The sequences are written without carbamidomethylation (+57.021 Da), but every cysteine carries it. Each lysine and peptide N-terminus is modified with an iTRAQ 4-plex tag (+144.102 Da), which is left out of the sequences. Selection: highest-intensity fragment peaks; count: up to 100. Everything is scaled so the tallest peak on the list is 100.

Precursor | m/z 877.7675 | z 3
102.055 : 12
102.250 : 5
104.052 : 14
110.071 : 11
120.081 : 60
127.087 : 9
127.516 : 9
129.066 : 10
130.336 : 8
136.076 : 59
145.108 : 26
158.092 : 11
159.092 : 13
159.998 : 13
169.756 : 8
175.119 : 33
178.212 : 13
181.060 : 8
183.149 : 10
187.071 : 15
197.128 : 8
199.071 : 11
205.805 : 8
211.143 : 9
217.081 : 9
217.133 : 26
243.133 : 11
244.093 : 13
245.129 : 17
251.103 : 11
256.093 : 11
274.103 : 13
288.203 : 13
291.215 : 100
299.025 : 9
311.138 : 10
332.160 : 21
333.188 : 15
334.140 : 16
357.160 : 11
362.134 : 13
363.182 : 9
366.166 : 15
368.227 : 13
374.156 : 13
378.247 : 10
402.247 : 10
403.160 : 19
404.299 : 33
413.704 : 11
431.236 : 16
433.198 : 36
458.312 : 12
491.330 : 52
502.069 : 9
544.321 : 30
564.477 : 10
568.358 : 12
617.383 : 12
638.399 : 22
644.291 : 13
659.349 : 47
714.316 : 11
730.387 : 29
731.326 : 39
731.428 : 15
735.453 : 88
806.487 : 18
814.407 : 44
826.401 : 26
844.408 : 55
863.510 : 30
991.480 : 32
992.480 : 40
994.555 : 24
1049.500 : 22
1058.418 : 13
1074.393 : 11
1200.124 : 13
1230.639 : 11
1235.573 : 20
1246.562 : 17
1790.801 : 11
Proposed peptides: {"CQPNSIFGESMIEMGAPFSLK": "confident, 99%"}
Modifications: only the fixed ones
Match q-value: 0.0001
Species: Mus musculus
Neutral mass: 2630.281 Da
Annotated peaks:
- y1, 291.215
- y5, 735.453
- F immonium, 120.081
- b6, 844.408
- y3, 491.330
- b7 isotope, 992.480
- b5, 731.326
- b2, 433.198
- y2, 404.299
- b7, 991.480
- y7, 863.510
- b6-H2O, 826.401
- internal PF-CO, 217.133
- cleaved tag, 145.108
- y8, 994.555
- y4, 638.399
- internal PFS, 332.160
- y6, 806.487
- b10-H2O, 1246.562
- internal PF, 245.129
- internal FGE, 334.140
- internal GE, 187.071
- M immonium, 104.052
- b4, 644.291
- internal GES, 274.103
- y5++, 368.227
- E immonium, 102.055
- internal ES-H2O, 199.071
- internal IE, 243.133
- internal MGAP, 357.160
- internal GES-H2O, 256.093
- internal GA, 129.066
- internal ES, 217.081

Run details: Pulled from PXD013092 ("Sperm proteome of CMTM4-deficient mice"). Taxon: Mus musculus. Sample details: material: sperm; itraq mix: Cmtm4 knockout and wild type. enzyme=trypsin. MS used: Q Exactive.